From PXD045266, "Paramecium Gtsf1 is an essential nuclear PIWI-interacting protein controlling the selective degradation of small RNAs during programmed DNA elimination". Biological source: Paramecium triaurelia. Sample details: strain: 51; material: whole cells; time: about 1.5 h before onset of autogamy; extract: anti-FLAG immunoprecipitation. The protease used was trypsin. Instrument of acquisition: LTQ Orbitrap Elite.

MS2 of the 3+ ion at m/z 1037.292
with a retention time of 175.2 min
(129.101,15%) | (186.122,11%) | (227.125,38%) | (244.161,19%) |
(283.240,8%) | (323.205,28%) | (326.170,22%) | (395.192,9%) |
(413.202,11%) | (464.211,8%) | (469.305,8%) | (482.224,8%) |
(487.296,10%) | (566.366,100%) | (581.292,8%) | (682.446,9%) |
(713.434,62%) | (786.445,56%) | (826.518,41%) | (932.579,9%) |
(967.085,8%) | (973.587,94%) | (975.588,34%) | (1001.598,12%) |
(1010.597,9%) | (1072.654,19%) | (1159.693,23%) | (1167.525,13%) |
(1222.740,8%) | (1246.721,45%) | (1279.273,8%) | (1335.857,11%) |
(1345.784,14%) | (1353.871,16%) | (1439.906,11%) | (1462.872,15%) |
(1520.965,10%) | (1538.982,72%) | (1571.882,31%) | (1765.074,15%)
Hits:
1) FKILETKIDSILHLIVIITAMINMIVK, 0.60
2) anything else, 0.40
Neutral mass: 3108.854 Da
Peak labels: 129.101 is y1-H2O+, 186.122 is b3-H2O++, 932.579 is b16++, 1246.721 is y11+, 1345.784 is y12+, 1765.074 is b15+